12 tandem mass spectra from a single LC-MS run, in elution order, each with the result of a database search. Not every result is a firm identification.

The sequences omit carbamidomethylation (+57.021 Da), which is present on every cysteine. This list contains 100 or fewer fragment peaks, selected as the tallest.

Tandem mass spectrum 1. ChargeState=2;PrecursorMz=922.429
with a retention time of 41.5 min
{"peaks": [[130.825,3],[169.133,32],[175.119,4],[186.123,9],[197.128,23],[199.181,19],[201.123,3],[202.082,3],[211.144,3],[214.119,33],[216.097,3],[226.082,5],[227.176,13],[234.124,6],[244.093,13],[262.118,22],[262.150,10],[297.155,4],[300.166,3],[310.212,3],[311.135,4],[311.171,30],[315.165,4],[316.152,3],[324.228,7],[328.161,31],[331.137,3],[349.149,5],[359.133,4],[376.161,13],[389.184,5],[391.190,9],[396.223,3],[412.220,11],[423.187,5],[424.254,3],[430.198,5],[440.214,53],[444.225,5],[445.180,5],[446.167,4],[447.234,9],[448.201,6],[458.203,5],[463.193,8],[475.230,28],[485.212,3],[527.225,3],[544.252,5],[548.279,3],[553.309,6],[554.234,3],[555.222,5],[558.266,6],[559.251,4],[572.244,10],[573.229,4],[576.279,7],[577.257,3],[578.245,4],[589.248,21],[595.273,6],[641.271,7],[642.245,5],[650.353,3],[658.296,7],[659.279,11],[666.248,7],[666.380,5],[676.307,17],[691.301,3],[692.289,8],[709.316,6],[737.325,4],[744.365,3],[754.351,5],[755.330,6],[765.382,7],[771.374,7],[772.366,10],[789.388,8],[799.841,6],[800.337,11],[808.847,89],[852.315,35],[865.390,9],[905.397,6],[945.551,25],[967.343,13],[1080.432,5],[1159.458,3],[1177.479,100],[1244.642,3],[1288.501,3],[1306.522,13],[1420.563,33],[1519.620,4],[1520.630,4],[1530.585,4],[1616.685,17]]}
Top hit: ILPVNEPLDGECDESR picked at isotope +1
Estimated confidence: very strong
Backbone bonds with an ion: 13 of 15
Annotated peaks: 169.133 is PV-CO internal, 175.119 is y(1), 186.123 is VN-CO internal, 197.128 is PV internal, 199.181 is a(2), 211.144 is LP internal, 214.119 is VN internal, 216.097 is NE-CO internal, 226.082 is NE-H2O internal, 227.176 is b(2), 244.093 is NE internal, 262.150 is y(2), 310.212 is LPV internal, 311.171 is PVN internal, 324.228 is b(3), 391.190 is y(3), 424.254 is LPVN internal, 440.214 is PVNE internal, 589.248 is y(10)++, 650.353 is PVNEPL internal, 666.248 is y(5), 666.380 is b(6), 799.841 is y(14)-H2O++, 800.337 is y(14)-NH3++, 808.847 is y(14)++, 852.315 is y(7), 865.390 is y(15)++, 967.343 is y(8), 1080.432 is y(9), 1159.458 is y(10)-H2O, 1177.479 is y(10), 1288.501 is y(11)-H2O, 1306.522 is y(11), 1420.563 is y(12), 1519.620 is y(13), 1520.630 is y(13) isotope, 1616.685 is y(14)

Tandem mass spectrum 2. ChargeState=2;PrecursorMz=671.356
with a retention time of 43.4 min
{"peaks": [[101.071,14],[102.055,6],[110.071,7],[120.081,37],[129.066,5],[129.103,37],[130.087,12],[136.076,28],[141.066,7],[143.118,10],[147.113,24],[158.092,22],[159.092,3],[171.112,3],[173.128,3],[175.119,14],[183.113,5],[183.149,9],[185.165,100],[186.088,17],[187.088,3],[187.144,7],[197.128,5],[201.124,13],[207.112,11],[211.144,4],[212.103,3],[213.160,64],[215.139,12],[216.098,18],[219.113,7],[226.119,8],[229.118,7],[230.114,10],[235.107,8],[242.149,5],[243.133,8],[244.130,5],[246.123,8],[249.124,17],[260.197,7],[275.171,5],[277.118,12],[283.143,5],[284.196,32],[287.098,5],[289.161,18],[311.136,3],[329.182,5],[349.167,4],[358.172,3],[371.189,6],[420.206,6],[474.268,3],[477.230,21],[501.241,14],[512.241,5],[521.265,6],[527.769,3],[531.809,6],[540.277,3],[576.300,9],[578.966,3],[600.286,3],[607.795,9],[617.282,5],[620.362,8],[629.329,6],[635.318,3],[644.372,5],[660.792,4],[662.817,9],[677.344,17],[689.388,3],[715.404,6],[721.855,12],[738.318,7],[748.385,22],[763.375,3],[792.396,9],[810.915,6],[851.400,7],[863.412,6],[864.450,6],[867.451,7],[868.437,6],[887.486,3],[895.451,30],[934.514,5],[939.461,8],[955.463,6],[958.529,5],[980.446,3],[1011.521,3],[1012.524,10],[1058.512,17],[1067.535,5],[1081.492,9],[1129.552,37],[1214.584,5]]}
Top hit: VIAYFATVGASS[Formyl]K
Estimated confidence: moderate
Other candidates: VIAYFATVGAS[Formyl]SK (very weak)
Too few site-determining ions to place the modification firmly.
Annotated peaks under the best match: 101.071 is GA-CO internal, 120.081 is imm. F, 129.066 is GA internal, 129.103 is y(1)-H2O, 130.087 is y(1)-NH3, 136.076 is imm. Y, 147.113 is y(1), 173.128 is TV-CO internal, 183.113 is TV-H2O internal, 185.165 is a(2), 201.124 is TV internal, 207.112 is AY-CO internal, 213.160 is b(2), 216.098 is GAS internal, 219.113 is FA internal, 235.107 is AY internal, 244.130 is y(2)-H2O, 283.143 is YF-CO internal, 284.196 is b(3), 311.136 is YF internal, 329.182 is ATVG internal, 420.206 is y(4), 477.230 is y(5), 576.300 is y(6), 677.344 is y(7), 748.385 is y(8), 895.451 is y(9), 1058.512 is y(10), 1129.552 is y(11)

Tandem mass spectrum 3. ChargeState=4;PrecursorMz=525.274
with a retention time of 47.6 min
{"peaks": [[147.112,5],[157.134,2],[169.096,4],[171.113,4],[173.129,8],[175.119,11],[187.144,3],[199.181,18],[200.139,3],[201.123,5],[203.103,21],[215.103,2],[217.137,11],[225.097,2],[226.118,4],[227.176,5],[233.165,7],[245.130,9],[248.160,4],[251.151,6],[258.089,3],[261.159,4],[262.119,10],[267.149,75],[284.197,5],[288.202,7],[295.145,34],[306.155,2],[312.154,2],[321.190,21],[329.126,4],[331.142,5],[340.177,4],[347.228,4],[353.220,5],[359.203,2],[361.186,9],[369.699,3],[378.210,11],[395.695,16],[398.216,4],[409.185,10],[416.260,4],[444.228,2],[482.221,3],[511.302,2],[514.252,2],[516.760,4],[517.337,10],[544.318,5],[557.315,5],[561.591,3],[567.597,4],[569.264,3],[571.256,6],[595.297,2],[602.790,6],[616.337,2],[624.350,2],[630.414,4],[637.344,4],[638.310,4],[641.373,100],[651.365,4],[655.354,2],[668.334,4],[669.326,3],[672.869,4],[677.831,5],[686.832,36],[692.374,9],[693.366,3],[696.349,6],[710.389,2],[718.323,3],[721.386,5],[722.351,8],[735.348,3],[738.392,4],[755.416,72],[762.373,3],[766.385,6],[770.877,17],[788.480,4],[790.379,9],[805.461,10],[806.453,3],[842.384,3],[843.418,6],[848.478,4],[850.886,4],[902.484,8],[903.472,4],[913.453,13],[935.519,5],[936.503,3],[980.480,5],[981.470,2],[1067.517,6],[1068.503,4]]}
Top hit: ILGICPAPAHSHFTLCFR picked at isotope +1
Estimated confidence: strong
Backbone bonds with an ion: 15 of 17
Annotated peaks: 175.119 is y(1), 199.181 is a(2), 227.176 is b(2), 284.197 is b(3), 482.221 is y(3), 514.252 is y(13)+++, 557.315 is b(5), 567.597 is y(14)+++, 595.297 is y(4), 602.790 is y(9)++, 638.310 is y(10)++, 677.831 is y(11)-H2O++, 686.832 is y(11)++, 696.349 is y(5), 722.351 is y(12)++, 762.373 is y(13)-NH3++, 770.877 is y(13)++, 842.384 is y(14)-NH3++, 843.418 is y(6), 850.886 is y(14)++, 980.480 is y(7), 1067.517 is y(8)

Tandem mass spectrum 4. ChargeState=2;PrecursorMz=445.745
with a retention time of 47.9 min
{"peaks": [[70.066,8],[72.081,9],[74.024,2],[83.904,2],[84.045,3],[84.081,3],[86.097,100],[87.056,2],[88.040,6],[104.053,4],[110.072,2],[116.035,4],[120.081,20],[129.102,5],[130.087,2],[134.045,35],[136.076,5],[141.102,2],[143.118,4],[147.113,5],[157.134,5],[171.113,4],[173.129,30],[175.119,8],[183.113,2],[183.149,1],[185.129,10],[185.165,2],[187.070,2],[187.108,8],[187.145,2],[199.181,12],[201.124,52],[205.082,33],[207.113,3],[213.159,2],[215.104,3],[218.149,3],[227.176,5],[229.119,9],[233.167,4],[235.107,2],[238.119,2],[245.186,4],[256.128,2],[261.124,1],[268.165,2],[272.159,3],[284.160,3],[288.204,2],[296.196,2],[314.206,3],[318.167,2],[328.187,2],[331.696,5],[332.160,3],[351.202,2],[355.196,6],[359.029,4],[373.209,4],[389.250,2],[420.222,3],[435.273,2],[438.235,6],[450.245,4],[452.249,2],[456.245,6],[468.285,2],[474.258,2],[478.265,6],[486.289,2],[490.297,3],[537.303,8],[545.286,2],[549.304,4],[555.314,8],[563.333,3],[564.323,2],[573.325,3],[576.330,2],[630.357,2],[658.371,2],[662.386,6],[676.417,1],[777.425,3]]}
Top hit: SLATTVLAD
Estimated confidence: very strong
Backbone bonds with an ion: 7 of 8 | Termini: one end was not made by the enzyme
Annotated peaks: 72.081 is imm. V, 86.097 is imm. L/I, 88.040 is imm. D, 116.035 is y(1)-H2O, 134.045 is y(1), 157.134 is LA-CO internal, 173.129 is a(2), 183.113 is b(2)-H2O, 185.129 is LA internal, 185.165 is VL-CO internal, 187.070 is y(2)-H2O, 201.124 is b(2), 205.082 is y(2), 213.159 is VL internal, 272.159 is b(3), 296.196 is TVL-H2O internal, 314.206 is TVL internal, 318.167 is y(3), 355.196 is b(4)-H2O, 373.209 is b(4), 456.245 is b(5)-H2O, 474.258 is b(5), 555.314 is b(6)-H2O, 573.325 is b(6)

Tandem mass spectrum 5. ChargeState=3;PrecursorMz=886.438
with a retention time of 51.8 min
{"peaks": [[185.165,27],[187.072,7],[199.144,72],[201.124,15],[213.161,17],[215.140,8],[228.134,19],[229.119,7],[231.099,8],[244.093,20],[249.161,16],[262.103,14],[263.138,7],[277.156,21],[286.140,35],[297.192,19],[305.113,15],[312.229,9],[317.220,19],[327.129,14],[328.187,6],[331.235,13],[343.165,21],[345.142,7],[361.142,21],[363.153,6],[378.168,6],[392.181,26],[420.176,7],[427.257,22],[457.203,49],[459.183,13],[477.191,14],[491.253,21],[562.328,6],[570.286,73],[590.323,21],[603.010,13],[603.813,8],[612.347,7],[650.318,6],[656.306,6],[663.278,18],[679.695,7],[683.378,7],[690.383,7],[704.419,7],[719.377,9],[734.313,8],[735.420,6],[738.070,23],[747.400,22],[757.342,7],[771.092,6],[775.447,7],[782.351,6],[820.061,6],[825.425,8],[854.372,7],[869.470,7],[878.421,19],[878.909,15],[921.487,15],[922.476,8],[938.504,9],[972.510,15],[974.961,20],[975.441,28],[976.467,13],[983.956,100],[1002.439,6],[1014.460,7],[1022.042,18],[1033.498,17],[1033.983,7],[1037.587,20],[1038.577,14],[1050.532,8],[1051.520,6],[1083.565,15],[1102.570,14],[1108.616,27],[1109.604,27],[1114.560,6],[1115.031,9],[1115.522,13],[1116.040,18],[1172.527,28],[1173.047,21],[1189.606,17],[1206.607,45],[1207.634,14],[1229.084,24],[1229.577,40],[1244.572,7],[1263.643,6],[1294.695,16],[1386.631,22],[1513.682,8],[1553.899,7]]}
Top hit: VVLDYVPNHTSDQHEWFQEALK picked at isotope +2
Estimated confidence: strong
Backbone bonds with an ion: 9 of 21
Annotated peaks: 199.144 is b(2), 312.229 is b(3), 328.187 is VLD internal, 331.235 is y(3), 378.168 is DYV internal, 392.181 is LDY internal, 427.257 is b(4), 491.253 is VLDY internal, 562.328 is a(5), 590.323 is b(5), 878.421 is y(14)++, 921.487 is y(7), 974.961 is y(16)-H2O++, 975.441 is y(16)-NH3++, 983.956 is y(16)++, 1033.498 is y(17)++, 1050.532 is y(8), 1115.031 is y(18)++, 1172.527 is y(19)++, 1207.634 is b(11)-H2O, 1229.084 is y(20)++, 1229.577 is y(20)++ isotope

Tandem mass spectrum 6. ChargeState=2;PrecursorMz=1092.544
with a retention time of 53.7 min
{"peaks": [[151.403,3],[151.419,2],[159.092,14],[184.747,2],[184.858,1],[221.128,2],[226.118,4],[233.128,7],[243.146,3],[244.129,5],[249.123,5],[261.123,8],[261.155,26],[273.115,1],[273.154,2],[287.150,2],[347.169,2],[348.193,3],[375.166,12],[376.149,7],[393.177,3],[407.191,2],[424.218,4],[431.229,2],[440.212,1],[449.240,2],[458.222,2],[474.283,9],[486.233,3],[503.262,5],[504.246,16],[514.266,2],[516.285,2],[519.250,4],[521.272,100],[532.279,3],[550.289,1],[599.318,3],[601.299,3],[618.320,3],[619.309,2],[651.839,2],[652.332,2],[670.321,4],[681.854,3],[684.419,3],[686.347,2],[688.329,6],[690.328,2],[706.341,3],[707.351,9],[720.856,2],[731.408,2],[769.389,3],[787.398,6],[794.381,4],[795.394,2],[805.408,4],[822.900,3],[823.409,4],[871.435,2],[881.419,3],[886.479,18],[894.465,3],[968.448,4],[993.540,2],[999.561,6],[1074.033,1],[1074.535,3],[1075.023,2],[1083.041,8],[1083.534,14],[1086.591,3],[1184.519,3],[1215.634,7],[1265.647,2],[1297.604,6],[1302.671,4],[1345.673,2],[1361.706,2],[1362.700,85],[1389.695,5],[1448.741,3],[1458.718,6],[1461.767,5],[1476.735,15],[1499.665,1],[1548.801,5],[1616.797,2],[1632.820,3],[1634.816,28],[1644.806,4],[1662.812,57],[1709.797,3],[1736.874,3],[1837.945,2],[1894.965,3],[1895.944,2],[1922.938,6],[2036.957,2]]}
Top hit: GIFRPISDISESSSWPYNK picked at isotope +1
Estimated confidence: very strong
Backbone bonds with an ion: 13 of 18
Annotated peaks: 159.092 is imm. W, 233.128 is PY-CO internal, 243.146 is y(2)-H2O, 244.129 is y(2)-NH3, 261.123 is PY internal, 261.155 is y(2), 375.166 is PYN internal, 407.191 is y(3)-NH3, 424.218 is y(3), 474.283 is b(4), 503.262 is y(4)-H2O, 504.246 is y(4)-NH3, 521.272 is y(4), 599.318 is b(11)-H2O++, 651.839 is b(12)++, 684.419 is b(6), 686.347 is b(13)-H2O++, 690.328 is y(5)-NH3, 707.351 is y(5), 794.381 is y(6), 822.900 is b(15)-H2O++, 823.409 is b(15)-H2O++ isotope, 871.435 is b(16)-H2O++, 881.419 is y(7), 886.479 is b(8), 968.448 is y(8), 999.561 is b(9), 1083.041 is precursor-H2O++, 1083.534 is precursor-NH3++, 1086.591 is b(10), 1184.519 is y(10), 1215.634 is b(11), 1297.604 is y(11), 1302.671 is b(12), 1361.706 is a(13), 1362.700 is a(13) isotope, 1389.695 is b(13), 1448.741 is a(14), 1458.718 is b(14)-H2O, 1476.735 is b(14), 1499.665 is y(13), 1634.816 is a(15), 1644.806 is b(15)-H2O, 1662.812 is b(15), 1709.797 is y(15), 1922.938 is b(17), 2036.957 is b(18)

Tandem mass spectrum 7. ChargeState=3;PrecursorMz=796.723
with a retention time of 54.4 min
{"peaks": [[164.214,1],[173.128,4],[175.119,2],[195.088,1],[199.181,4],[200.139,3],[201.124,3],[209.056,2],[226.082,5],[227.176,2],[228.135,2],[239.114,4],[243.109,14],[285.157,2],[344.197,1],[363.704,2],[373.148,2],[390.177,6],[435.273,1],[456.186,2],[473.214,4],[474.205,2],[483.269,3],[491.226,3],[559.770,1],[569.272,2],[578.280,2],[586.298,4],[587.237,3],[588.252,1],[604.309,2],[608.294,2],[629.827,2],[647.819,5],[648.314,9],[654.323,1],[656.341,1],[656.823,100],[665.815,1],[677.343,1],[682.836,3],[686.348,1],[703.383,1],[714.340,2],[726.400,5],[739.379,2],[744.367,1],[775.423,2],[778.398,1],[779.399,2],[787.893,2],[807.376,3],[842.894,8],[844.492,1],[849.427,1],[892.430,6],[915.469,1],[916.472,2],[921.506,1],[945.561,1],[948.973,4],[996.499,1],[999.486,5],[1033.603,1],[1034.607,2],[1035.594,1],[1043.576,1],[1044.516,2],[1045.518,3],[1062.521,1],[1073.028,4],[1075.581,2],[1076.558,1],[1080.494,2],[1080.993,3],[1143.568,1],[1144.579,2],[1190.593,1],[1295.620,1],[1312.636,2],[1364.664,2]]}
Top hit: NQFTLVAWDPPGYGDSRPPNR picked at isotope +1
Estimated confidence: very strong
Backbone bonds with an ion: 13 of 20
Annotated peaks: 175.119 is y(1), 226.082 is b(2)-NH3, 243.109 is b(2), 363.704 is y(6)++, 373.148 is b(3)-NH3, 390.177 is b(3), 473.214 is b(4)-H2O, 483.269 is y(4), 491.226 is b(4), 559.770 is y(10)++, 586.298 is b(5)-H2O, 604.309 is b(5), 608.294 is y(11)++, 647.819 is y(12)-H2O++, 648.314 is y(12)-NH3++, 656.823 is y(12)++, 686.348 is b(6)-NH3, 703.383 is b(6), 714.340 is y(13)++, 726.400 is y(6), 807.376 is y(14)++, 842.894 is y(15)++, 892.430 is y(16)++, 948.973 is y(17)++, 999.486 is y(18)++, 1073.028 is y(19)++, 1295.620 is y(12)-NH3, 1312.636 is y(12)

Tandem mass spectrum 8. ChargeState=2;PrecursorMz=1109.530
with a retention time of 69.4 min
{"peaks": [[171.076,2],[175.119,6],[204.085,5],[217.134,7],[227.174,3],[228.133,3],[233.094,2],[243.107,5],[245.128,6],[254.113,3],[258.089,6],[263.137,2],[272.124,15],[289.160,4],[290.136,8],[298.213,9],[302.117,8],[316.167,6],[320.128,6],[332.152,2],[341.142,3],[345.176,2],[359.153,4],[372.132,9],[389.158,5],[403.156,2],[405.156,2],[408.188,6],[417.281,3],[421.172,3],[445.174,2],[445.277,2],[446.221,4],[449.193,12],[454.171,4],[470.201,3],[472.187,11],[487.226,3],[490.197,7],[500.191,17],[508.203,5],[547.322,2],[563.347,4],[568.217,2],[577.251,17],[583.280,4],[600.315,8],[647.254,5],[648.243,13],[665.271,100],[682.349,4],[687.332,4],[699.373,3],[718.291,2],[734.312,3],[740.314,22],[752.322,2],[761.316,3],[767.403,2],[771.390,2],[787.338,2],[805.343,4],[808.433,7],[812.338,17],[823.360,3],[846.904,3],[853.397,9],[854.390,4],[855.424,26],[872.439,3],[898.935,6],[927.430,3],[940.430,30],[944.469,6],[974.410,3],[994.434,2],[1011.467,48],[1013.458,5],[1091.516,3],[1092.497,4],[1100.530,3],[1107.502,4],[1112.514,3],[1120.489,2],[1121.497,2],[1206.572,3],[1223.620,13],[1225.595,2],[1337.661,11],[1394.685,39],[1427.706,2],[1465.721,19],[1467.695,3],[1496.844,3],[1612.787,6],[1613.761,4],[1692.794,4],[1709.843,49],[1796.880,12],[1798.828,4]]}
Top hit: TSTMSPFAGNLVASLYQCNR picked at isotope +1
Estimated confidence: very strong
Backbone bonds with an ion: 17 of 19
Annotated peaks: 171.076 is b(2)-H2O, 175.119 is y(1), 217.134 is PF-CO internal, 228.133 is NL internal, 233.094 is TM internal, 243.107 is AGN internal, 245.128 is PF internal, 272.124 is b(3)-H2O, 289.160 is y(2), 290.136 is b(3), 302.117 is STM-H2O internal, 316.167 is PFA internal, 320.128 is STM internal, 421.172 is b(4), 449.193 is y(3), 487.226 is PFAGN internal, 490.197 is b(5)-H2O, 508.203 is b(5), 577.251 is y(4), 600.315 is PFAGNL internal, 734.312 is b(7)-H2O, 740.314 is y(5), 752.322 is b(7), 823.360 is b(8), 846.904 is y(15)-NH3++, 853.397 is y(6), 855.424 is y(15)++, 898.935 is y(16)++, 940.430 is y(7), 994.434 is b(10), 1011.467 is y(8), 1107.502 is b(11), 1206.572 is b(12), 1223.620 is y(10), 1337.661 is y(11), 1394.685 is y(12), 1465.721 is y(13), 1612.787 is y(14), 1709.843 is y(15), 1796.880 is y(16)

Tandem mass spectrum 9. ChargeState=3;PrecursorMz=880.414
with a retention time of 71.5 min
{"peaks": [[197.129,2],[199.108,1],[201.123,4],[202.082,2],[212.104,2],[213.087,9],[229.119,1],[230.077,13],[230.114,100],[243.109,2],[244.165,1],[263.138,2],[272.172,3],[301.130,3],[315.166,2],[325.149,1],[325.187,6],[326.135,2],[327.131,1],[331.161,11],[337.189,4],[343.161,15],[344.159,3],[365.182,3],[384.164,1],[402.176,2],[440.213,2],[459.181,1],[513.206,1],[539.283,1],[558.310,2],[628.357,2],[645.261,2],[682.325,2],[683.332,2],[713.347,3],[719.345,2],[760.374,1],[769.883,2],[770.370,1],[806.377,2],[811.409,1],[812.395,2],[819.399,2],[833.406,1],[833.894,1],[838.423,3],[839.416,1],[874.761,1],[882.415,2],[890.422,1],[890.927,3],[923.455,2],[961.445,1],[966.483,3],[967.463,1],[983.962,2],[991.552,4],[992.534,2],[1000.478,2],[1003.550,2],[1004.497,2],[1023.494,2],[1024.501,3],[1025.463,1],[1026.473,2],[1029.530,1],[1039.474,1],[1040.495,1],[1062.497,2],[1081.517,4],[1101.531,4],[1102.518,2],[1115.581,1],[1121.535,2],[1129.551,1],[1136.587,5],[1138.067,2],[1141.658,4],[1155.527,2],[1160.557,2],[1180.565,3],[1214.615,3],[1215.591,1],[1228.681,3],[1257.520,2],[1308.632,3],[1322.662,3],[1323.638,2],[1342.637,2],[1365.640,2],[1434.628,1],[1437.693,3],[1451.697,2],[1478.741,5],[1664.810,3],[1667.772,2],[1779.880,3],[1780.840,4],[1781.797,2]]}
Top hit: NDLPVQGYHGVQGLWDTQNWTPN
Estimated confidence: very strong
Backbone bonds with an ion: 13 of 22 | Termini: one end was not made by the enzyme
Annotated peaks: 197.129 is PV internal, 199.108 is TP internal, 201.123 is DL-CO internal, 202.082 is a(2), 212.104 is y(2)-H2O, 213.087 is y(2)-NH3, 229.119 is DL internal, 230.077 is b(2), 230.114 is y(2), 243.109 is QN internal, 301.130 is YH internal, 315.166 is a(3), 325.149 is b(3)-H2O, 325.187 is PVQ internal, 326.135 is b(3)-NH3, 331.161 is y(3), 343.161 is b(3), 344.159 is TQN internal, 384.164 is NWT-H2O internal, 402.176 is NWT internal, 440.213 is b(4), 459.181 is DTQN internal, 539.283 is b(5), 683.332 is b(13)++, 890.422 is b(16)++, 890.927 is b(16)++ isotope, 1081.517 is b(10), 1180.565 is b(11), 1308.632 is b(12), 1365.640 is b(13), 1478.741 is b(14), 1664.810 is b(15)

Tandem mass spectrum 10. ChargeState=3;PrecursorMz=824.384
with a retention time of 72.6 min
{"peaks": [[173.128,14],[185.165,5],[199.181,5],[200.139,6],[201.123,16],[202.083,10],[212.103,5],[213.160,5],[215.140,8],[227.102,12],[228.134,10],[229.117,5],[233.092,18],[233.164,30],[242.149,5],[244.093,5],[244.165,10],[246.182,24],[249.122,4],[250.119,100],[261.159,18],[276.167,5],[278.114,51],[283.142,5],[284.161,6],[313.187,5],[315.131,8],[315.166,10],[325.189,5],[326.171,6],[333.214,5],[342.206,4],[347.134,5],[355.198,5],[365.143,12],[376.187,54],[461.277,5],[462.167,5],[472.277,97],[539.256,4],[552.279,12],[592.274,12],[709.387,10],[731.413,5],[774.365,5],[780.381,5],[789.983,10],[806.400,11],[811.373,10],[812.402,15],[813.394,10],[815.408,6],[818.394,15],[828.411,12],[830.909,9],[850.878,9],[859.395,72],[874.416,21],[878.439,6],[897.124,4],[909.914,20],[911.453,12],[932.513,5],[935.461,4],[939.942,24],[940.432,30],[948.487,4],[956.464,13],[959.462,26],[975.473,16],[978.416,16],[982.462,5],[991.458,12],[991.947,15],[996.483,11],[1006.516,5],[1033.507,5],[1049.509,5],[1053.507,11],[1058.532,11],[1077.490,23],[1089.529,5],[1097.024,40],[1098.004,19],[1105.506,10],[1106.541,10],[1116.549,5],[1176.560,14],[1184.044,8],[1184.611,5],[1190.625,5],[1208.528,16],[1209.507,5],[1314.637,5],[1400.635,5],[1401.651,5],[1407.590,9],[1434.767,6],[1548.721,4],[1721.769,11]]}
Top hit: NYSNLMSLFSHVVCGSSDPEVK picked at isotope +1
Estimated confidence: very strong
Backbone bonds with an ion: 14 of 21
Annotated peaks: 246.182 is y(2), 250.119 is a(2), 278.114 is b(2), 315.166 is SNL internal, 326.171 is PEV internal, 347.134 is b(3)-H2O, 365.143 is b(3), 462.167 is b(4)-NH3, 472.277 is y(4), 539.256 is y(10)++, 592.274 is b(5), 774.365 is y(14)++, 818.394 is y(8), 830.909 is y(15)++, 874.416 is y(16)++, 939.942 is y(17)++, 978.416 is y(9), 996.483 is y(18)++, 1053.507 is y(19)++, 1077.490 is y(10), 1097.024 is y(20)++, 1176.560 is y(11), 1400.635 is y(13)

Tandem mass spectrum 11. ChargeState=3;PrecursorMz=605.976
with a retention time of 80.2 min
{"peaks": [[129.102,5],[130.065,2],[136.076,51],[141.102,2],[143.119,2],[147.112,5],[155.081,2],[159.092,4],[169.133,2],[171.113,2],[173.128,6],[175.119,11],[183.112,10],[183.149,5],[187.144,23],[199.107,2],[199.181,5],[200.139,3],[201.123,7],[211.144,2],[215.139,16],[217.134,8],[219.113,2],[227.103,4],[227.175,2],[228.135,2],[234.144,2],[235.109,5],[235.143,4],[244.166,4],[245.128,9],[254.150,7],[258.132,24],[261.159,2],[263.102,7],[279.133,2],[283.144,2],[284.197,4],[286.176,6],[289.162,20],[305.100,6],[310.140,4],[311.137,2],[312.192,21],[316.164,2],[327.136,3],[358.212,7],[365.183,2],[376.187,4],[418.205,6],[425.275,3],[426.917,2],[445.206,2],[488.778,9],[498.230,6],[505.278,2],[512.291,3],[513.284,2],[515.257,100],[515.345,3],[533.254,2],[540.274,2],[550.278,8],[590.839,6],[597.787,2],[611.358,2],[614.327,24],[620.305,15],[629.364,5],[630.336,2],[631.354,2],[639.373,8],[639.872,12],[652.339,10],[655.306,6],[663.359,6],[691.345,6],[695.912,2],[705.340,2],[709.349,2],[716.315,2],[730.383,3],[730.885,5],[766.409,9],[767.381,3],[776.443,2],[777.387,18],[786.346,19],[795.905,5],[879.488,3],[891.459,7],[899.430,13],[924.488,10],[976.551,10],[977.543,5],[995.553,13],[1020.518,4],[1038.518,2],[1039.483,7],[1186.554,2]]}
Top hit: VTAPFLFDFYVPENR picked at isotope +1
Estimated confidence: very strong
Backbone bonds with an ion: 10 of 14
Annotated peaks: 136.076 is imm. Y, 173.128 is a(2), 175.119 is y(1), 183.112 is b(2)-H2O, 199.107 is PE-CO internal, 201.123 is b(2), 217.134 is PF-CO internal, 227.103 is PE internal, 235.109 is FD-CO internal, 244.166 is a(3), 245.128 is PF internal, 254.150 is b(3)-H2O, 258.132 is y(4)++, 261.159 is FL internal, 263.102 is FD internal, 283.144 is FY-CO internal, 289.162 is y(2), 311.137 is FY internal, 316.164 is APF internal, 358.212 is PFL internal, 376.187 is LFD internal, 418.205 is y(3), 498.230 is y(4)-NH3, 505.278 is PFLF internal, 515.257 is y(4), 611.358 is b(6)-H2O, 614.327 is y(5), 620.305 is PFLFD internal, 629.364 is b(6), 767.381 is PFLFDF internal, 777.387 is y(6), 891.459 is b(8), 1020.518 is b(9)-H2O, 1039.483 is y(8), 1186.554 is y(9)

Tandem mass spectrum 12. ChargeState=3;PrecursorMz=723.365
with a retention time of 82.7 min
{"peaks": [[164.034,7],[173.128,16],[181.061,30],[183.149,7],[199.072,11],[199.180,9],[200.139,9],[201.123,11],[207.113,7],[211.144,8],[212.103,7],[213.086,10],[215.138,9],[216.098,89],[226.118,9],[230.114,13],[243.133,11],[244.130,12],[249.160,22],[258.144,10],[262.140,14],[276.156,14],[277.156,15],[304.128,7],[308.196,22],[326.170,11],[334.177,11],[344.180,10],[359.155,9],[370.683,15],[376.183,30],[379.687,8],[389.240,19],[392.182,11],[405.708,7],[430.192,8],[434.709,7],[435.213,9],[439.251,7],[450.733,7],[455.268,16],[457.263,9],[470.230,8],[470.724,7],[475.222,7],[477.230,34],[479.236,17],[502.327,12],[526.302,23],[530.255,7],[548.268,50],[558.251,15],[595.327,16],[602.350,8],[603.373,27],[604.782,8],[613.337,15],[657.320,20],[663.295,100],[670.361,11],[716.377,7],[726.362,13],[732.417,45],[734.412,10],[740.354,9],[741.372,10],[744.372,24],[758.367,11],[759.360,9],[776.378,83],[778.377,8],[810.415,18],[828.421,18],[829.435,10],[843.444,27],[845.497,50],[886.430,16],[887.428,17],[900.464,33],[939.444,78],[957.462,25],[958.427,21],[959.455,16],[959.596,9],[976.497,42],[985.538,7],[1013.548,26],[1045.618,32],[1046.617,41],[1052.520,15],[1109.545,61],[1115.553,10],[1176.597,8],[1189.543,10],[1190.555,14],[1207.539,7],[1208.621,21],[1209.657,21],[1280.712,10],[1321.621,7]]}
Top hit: SQPPLFASMVGLYIDATNDK picked at isotope +1
Estimated confidence: very strong
Backbone bonds with an ion: 13 of 19
Annotated peaks: 183.149 is PL-CO internal, 199.072 is b(2)-NH3, 211.144 is PL internal, 216.098 is b(2), 226.118 is QP internal, 230.114 is y(4)-H2O++, 244.130 is y(2)-H2O, 249.160 is LY-CO internal, 262.140 is y(2), 277.156 is LY internal, 308.196 is PPL internal, 334.177 is GLY internal, 359.155 is y(3)-NH3, 376.183 is y(3), 379.687 is y(7)-H2O++, 392.182 is YID internal, 455.268 is PPLF internal, 470.230 is y(8)++, 477.230 is y(4), 526.302 is PPLFA internal, 530.255 is y(5)-H2O, 548.268 is y(5), 613.337 is PPLFAS internal, 663.295 is y(6), 670.361 is b(6), 740.354 is y(14)-H2O++, 758.367 is y(7)-H2O, 759.360 is y(7)-NH3, 776.378 is y(7), 810.415 is b(8)-H2O, 828.421 is b(8), 939.444 is y(8), 959.455 is b(9), 976.497 is y(18)++, 1052.520 is y(9), 1109.545 is y(10), 1115.553 is b(11), 1208.621 is y(11)

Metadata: The material is from Psylliodes chrysocephalus. Recorded for this sample: material: whole body, adult females (pool of 4). Digestion: trypsin. Acquisition: HCD on Q Exactive.